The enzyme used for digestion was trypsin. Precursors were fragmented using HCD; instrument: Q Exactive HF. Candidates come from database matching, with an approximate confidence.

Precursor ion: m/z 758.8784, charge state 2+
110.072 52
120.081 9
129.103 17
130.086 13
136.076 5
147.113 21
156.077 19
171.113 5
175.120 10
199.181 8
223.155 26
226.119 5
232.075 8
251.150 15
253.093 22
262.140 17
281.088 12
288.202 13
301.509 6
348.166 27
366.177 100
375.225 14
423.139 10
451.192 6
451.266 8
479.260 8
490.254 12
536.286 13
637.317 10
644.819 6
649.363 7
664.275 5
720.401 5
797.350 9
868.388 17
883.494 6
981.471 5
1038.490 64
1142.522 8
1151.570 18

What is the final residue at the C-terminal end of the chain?
Lysine, written K.

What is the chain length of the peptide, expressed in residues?
Residues: 13.

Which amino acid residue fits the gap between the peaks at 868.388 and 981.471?
The gap is 113.083, which matches leucine or isoleucine (L/I), residue mass 113.084.

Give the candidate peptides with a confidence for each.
{"IDHIGIAC(+57.02)FDLDK": 0.99}

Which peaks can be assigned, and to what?
366.177 [b3] | 1038.490 [y9] | 110.072 [Imm-H] | 348.166 [b3-H2O] | 223.155 [internal HI-CO] | 253.093 [internal DH] | 147.113 [y1] | 1151.570 [y10] | 868.388 [y7] | 262.140 [y2] | 129.103 [y1-H2O] | 251.150 [internal HI] | 375.225 [y3] | 536.286 [b5] | 130.086 [y1-NH3] | 490.254 [y4] | 637.317 [y5] | 120.081 [Imm-F] | 797.350 [y6] | 1142.522 [b10] | 479.260 [b4] | 232.075 [internal AC(+57.02)] | 451.266 [a4] | 649.363 [b6] | 644.819 [y11^2] | 981.471 [y8] | 171.113 [internal IG] | 720.401 [b7]

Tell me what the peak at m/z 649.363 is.
The ion observed at m/z 649.363 is b6. It represents the first 6 residues (IDHIGI), charge 1+.

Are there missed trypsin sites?
No missed sites.